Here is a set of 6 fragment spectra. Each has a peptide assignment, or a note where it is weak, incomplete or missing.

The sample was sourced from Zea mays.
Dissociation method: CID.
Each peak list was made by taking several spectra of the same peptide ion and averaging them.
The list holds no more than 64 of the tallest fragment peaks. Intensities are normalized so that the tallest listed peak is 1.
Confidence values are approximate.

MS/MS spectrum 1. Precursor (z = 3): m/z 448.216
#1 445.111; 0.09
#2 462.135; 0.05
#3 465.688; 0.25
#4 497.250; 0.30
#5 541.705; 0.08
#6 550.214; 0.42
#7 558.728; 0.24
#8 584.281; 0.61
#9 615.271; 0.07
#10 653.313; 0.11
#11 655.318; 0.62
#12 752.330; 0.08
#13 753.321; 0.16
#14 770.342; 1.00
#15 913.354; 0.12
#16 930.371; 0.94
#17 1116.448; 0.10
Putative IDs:
1) IIWC[+57.0215]DASGQHR 99%
Matched peaks:
#1 445.111; 0.09 (?)
#2 462.135; 0.05 (WC[+57.0215]D internal)
#3 465.688; 0.25 (y8++)
#4 497.250; 0.30 (y4)
#5 541.705; 0.08 (?)
#6 550.214; 0.42 (y9-NH3++)
#7 558.728; 0.24 (y9++)
#8 584.281; 0.61 (y5)
#9 615.271; 0.07 (y10++)
#10 653.313; 0.11 (?)
#11 655.318; 0.62 (y6)
#12 752.330; 0.08 (y7-H2O)
#13 753.321; 0.16 (y7-NH3)
#14 770.342; 1.00 (y7)
#15 913.354; 0.12 (?)
#16 930.371; 0.94 (y8)
#17 1116.448; 0.10 (y9)

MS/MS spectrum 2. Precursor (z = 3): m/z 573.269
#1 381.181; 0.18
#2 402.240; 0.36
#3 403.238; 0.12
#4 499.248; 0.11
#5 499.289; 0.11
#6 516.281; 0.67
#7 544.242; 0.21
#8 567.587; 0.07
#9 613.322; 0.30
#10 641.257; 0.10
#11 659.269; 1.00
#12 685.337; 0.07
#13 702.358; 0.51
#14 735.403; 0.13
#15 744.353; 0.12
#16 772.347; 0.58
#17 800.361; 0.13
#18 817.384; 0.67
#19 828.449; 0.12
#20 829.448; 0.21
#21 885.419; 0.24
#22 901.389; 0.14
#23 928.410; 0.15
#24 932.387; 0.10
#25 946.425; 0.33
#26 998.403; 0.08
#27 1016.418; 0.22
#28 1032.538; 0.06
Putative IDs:
1) HATAYDLEDWNGVAR 99%
Matched peaks:
#1 381.181; 0.18 (b4)
#2 402.240; 0.36 (y4)
#3 403.238; 0.12 (y4 M+1)
#4 499.248; 0.11 (y5-NH3)
#5 499.289; 0.11 (?)
#6 516.281; 0.67 (y5)
#7 544.242; 0.21 (b5)
#8 567.587; 0.07 (prec-NH3+++)
#9 613.322; 0.30 (?)
#10 641.257; 0.10 (b6-H2O)
#11 659.269; 1.00 (b6)
#12 685.337; 0.07 (y6-NH3)
#13 702.358; 0.51 (y6)
#14 735.403; 0.13 (?)
#15 744.353; 0.12 (a7)
#16 772.347; 0.58 (b7)
#17 800.361; 0.13 (y7-NH3)
#18 817.384; 0.67 (y7)
#19 828.449; 0.12 (?)
#20 829.448; 0.21 (?)
#21 885.419; 0.24 (?)
#22 901.389; 0.14 (b8)
#23 928.410; 0.15 (y8-H2O)
#24 932.387; 0.10 (?)
#25 946.425; 0.33 (y8)
#26 998.403; 0.08 (b9-H2O)
#27 1016.418; 0.22 (b9)
#28 1032.538; 0.06 (?)

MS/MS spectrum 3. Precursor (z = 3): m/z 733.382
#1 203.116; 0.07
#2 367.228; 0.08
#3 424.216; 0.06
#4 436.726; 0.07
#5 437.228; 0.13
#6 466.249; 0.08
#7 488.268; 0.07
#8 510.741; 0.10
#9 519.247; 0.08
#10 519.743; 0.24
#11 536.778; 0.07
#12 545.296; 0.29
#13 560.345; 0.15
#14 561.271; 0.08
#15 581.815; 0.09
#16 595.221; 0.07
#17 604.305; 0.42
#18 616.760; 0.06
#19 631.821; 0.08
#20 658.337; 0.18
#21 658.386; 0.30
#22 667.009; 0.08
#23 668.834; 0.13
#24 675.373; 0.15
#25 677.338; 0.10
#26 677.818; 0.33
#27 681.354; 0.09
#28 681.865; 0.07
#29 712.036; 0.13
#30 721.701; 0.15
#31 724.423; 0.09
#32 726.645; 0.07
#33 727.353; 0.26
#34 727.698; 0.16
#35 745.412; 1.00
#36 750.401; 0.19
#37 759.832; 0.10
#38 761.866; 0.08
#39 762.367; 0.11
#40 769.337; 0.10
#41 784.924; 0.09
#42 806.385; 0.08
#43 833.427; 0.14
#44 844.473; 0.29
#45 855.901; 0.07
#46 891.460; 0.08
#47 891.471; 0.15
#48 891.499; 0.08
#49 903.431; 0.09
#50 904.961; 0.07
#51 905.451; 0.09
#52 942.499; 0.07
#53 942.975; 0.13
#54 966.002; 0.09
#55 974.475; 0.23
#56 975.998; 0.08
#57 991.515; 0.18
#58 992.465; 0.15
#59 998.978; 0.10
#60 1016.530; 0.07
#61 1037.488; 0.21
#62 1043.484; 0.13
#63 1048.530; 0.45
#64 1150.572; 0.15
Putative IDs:
1) HIPVIDGTGM[+15.9949]LGM[+15.9949]VSIGDVVR 99%
Matched peaks:
#1 203.116; 0.07 (?)
#2 367.228; 0.08 (?)
#3 424.216; 0.06 (?)
#4 436.726; 0.07 (b9-H2O++)
#5 437.228; 0.13 (?)
#6 466.249; 0.08 (?)
#7 488.268; 0.07 (y4)
#8 510.741; 0.10 (?)
#9 519.247; 0.08 (b10++)
#10 519.743; 0.24 (?)
#11 536.778; 0.07 (?)
#12 545.296; 0.29 (y5)
#13 560.345; 0.15 (b5)
#14 561.271; 0.08 (?)
#15 581.815; 0.09 (?)
#16 595.221; 0.07 (?)
#17 604.305; 0.42 (b12++)
#18 616.760; 0.06 (?)
#19 631.821; 0.08 (?)
#20 658.337; 0.18 (?)
#21 658.386; 0.30 (y6)
#22 667.009; 0.08 (?)
#23 668.834; 0.13 (?)
#24 675.373; 0.15 (b6)
#25 677.338; 0.10 (?)
#26 677.818; 0.33 (b13++)
#27 681.354; 0.09 (?)
#28 681.865; 0.07 (?)
#29 712.036; 0.13 (prec-CH4SO+++)
#30 721.701; 0.15 (?)
#31 724.423; 0.09 (?)
#32 726.645; 0.07 (?)
#33 727.353; 0.26 (b14++)
#34 727.698; 0.16 (prec-NH3+++)
#35 745.412; 1.00 (y7)
#36 750.401; 0.19 (?)
#37 759.832; 0.10 (?)
#38 761.866; 0.08 (b15-H2O++)
#39 762.367; 0.11 (y15++)
#40 769.337; 0.10 (?)
#41 784.924; 0.09 (?)
#42 806.385; 0.08 (?)
#43 833.427; 0.14 (b8)
#44 844.473; 0.29 (y8)
#45 855.901; 0.07 (b17++)
#46 891.460; 0.08 (?)
#47 891.471; 0.15 (?)
#48 891.499; 0.08 (?)
#49 903.431; 0.09 (?)
#50 904.961; 0.07 (?)
#51 905.451; 0.09 (?)
#52 942.499; 0.07 (?)
#53 942.975; 0.13 (?)
#54 966.002; 0.09 (?)
#55 974.475; 0.23 (y19++)
#56 975.998; 0.08 (?)
#57 991.515; 0.18 (y9)
#58 992.465; 0.15 (?)
#59 998.978; 0.10 (?)
#60 1016.530; 0.07 (?)
#61 1037.488; 0.21 (b10)
#62 1043.484; 0.13 (?)
#63 1048.530; 0.45 (y10)
#64 1150.572; 0.15 (b11)

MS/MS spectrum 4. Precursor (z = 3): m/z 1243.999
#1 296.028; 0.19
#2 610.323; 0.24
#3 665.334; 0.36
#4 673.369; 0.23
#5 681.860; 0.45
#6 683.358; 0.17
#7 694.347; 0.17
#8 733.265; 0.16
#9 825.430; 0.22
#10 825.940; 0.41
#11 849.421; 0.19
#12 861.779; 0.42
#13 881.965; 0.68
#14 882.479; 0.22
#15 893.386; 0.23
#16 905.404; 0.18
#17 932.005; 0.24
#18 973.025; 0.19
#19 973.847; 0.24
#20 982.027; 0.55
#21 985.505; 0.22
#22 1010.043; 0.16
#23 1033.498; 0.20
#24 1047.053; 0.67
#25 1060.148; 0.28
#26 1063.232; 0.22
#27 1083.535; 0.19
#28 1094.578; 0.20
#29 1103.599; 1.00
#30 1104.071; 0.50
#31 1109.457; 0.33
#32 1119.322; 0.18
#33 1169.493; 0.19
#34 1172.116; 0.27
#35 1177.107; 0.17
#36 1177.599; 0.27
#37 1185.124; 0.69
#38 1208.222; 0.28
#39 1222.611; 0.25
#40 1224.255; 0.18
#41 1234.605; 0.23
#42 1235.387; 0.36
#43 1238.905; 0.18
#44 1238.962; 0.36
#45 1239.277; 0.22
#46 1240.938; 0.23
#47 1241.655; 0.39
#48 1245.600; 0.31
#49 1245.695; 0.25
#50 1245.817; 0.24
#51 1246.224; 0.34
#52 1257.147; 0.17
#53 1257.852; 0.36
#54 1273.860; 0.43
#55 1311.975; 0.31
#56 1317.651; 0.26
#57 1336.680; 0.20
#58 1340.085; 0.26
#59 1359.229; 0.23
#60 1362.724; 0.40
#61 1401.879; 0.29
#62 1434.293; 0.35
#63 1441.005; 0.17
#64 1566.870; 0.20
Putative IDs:
1) HLMLSTPPAVVFNLEIVTEIYPQLNTSLEGLYK 60%
Matched peaks:
#1 296.028; 0.19 (?)
#2 610.323; 0.24 (?)
#3 665.334; 0.36 (b6-H2O)
#4 673.369; 0.23 (?)
#5 681.860; 0.45 (y12++)
#6 683.358; 0.17 (b6)
#7 694.347; 0.17 (?)
#8 733.265; 0.16 (?)
#9 825.430; 0.22 (b15++)
#10 825.940; 0.41 (b15++ M+1)
#11 849.421; 0.19 (?)
#12 861.779; 0.42 (?)
#13 881.965; 0.68 (b16++)
#14 882.479; 0.22 (b16++ M+1)
#15 893.386; 0.23 (?)
#16 905.404; 0.18 (?)
#17 932.005; 0.24 (?)
#18 973.025; 0.19 (b18-H2O++)
#19 973.847; 0.24 (?)
#20 982.027; 0.55 (b18++)
#21 985.505; 0.22 (?)
#22 1010.043; 0.16 (?)
#23 1033.498; 0.20 (?)
#24 1047.053; 0.67 (?)
#25 1060.148; 0.28 (?)
#26 1063.232; 0.22 (?)
#27 1083.535; 0.19 (?)
#28 1094.578; 0.20 (b20-NH3++)
#29 1103.599; 1.00 (?)
#30 1104.071; 0.50 (?)
#31 1109.457; 0.33 (?)
#32 1119.322; 0.18 (?)
#33 1169.493; 0.19 (?)
#34 1172.116; 0.27 (?)
#35 1177.107; 0.17 (?)
#36 1177.599; 0.27 (?)
#37 1185.124; 0.69 (?)
#38 1208.222; 0.28 (?)
#39 1222.611; 0.25 (?)
#40 1224.255; 0.18 (?)
#41 1234.605; 0.23 (?)
#42 1235.387; 0.36 (?)
#43 1238.905; 0.18 (?)
#44 1238.962; 0.36 (?)
#45 1239.277; 0.22 (?)
#46 1240.938; 0.23 (?)
#47 1241.655; 0.39 (?)
#48 1245.600; 0.31 (?)
#49 1245.695; 0.25 (?)
#50 1245.817; 0.24 (?)
#51 1246.224; 0.34 (?)
#52 1257.147; 0.17 (?)
#53 1257.852; 0.36 (?)
#54 1273.860; 0.43 (?)
#55 1311.975; 0.31 (?)
#56 1317.651; 0.26 (?)
#57 1336.680; 0.20 (?)
#58 1340.085; 0.26 (?)
#59 1359.229; 0.23 (?)
#60 1362.724; 0.40 (y12)
#61 1401.879; 0.29 (?)
#62 1434.293; 0.35 (?)
#63 1441.005; 0.17 (?)
#64 1566.870; 0.20 (?)

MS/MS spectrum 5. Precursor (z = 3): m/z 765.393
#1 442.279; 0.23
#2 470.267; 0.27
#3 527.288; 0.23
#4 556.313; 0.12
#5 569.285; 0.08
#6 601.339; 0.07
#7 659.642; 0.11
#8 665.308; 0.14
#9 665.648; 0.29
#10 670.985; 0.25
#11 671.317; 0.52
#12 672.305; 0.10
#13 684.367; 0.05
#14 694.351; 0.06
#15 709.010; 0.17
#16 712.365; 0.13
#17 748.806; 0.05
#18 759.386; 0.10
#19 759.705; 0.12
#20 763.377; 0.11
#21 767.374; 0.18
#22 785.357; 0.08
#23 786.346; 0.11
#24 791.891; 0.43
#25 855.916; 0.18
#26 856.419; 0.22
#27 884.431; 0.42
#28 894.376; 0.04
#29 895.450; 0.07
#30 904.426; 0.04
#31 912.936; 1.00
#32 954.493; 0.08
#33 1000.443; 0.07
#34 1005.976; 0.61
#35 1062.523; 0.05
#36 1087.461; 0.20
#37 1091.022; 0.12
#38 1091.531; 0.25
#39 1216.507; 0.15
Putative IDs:
1) IGLWGGQGGSAQDITAEQPPRR 90%
Matched peaks:
#1 442.279; 0.23 (a4)
#2 470.267; 0.27 (b4)
#3 527.288; 0.23 (b5)
#4 556.313; 0.12 (?)
#5 569.285; 0.08 (?)
#6 601.339; 0.07 (?)
#7 659.642; 0.11 (?)
#8 665.308; 0.14 (?)
#9 665.648; 0.29 (?)
#10 670.985; 0.25 (y19+++)
#11 671.317; 0.52 (y19+++ M+1)
#12 672.305; 0.10 (?)
#13 684.367; 0.05 (a7)
#14 694.351; 0.06 (b7-H2O)
#15 709.010; 0.17 (?)
#16 712.365; 0.13 (b7)
#17 748.806; 0.05 (?)
#18 759.386; 0.10 (prec-H2O+++)
#19 759.705; 0.12 (prec-NH3+++)
#20 763.377; 0.11 (y14++)
#21 767.374; 0.18 (?)
#22 785.357; 0.08 (?)
#23 786.346; 0.11 (?)
#24 791.891; 0.43 (y15++)
#25 855.916; 0.18 (y16++)
#26 856.419; 0.22 (y16++ M+1)
#27 884.431; 0.42 (y17++)
#28 894.376; 0.04 (?)
#29 895.450; 0.07 (?)
#30 904.426; 0.04 (y18-NH3++)
#31 912.936; 1.00 (y18++)
#32 954.493; 0.08 (y8)
#33 1000.443; 0.07 (?)
#34 1005.976; 0.61 (y19++)
#35 1062.523; 0.05 (y20++)
#36 1087.461; 0.20 (?)
#37 1091.022; 0.12 (y21++)
#38 1091.531; 0.25 (y21++ M+1)
#39 1216.507; 0.15 (?)

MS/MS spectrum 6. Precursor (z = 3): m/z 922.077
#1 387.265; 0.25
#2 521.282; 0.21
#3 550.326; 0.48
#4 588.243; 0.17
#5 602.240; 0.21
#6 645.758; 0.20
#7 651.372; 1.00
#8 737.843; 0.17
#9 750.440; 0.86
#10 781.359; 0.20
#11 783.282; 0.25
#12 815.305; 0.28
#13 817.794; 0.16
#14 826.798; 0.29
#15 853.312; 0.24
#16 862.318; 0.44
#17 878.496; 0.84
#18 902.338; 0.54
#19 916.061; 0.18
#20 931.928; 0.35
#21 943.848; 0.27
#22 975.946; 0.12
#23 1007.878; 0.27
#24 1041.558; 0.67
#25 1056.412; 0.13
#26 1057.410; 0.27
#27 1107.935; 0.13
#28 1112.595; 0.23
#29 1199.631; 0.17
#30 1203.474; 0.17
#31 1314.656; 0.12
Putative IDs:
1) IDAHSMC[+57.0215]SPGFSC[+57.0215]DSAYQVTYIVR 99%
Matched peaks:
#1 387.265; 0.25 (y3)
#2 521.282; 0.21 (y8++)
#3 550.326; 0.48 (y4)
#4 588.243; 0.17 (?)
#5 602.240; 0.21 (b11++)
#6 645.758; 0.20 (b12++)
#7 651.372; 1.00 (y5)
#8 737.843; 0.17 (y12++)
#9 750.440; 0.86 (y6)
#10 781.359; 0.20 (y13++)
#11 783.282; 0.25 (b14++)
#12 815.305; 0.28 (b7)
#13 817.794; 0.16 (b15-H2O++)
#14 826.798; 0.29 (b15++)
#15 853.312; 0.24 (b16-H2O++)
#16 862.318; 0.44 (b16++)
#17 878.496; 0.84 (y7)
#18 902.338; 0.54 (b8)
#19 916.061; 0.18 (prec-H2O+++)
#20 931.928; 0.35 (y16++)
#21 943.848; 0.27 (b17++)
#22 975.946; 0.12 (?)
#23 1007.878; 0.27 (b18++)
#24 1041.558; 0.67 (y8)
#25 1056.412; 0.13 (b10)
#26 1057.410; 0.27 (b19++)
#27 1107.935; 0.13 (b20++)
#28 1112.595; 0.23 (y9)
#29 1199.631; 0.17 (y10)
#30 1203.474; 0.17 (b11)
#31 1314.656; 0.12 (y11)